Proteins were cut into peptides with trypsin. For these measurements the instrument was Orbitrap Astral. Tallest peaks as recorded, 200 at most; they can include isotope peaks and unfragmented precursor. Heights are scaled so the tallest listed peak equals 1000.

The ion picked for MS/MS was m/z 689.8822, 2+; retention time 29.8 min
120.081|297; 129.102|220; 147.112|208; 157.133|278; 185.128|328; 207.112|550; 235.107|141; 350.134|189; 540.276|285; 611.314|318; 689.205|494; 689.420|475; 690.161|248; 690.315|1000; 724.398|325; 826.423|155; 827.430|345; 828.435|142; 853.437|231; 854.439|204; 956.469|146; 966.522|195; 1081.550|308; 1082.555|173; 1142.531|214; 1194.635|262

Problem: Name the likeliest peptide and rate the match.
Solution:
1) LALDLEIATYRT: 0.99

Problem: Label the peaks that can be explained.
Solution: 157.133: a2; 185.128: b2; 540.276: y4; 611.314: y5; 724.398: y6; 853.437: y7; 854.439: y7 M+1; 966.522: y8; 1081.550: y9; 1082.555: y9 M+1; 1194.635: y10

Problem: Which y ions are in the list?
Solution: y4, y5, y6, y7, y8, y9 and y10.

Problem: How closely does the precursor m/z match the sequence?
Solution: Using the theoretical m/z of 689.8825, one obtains an error of -0.4 ppm.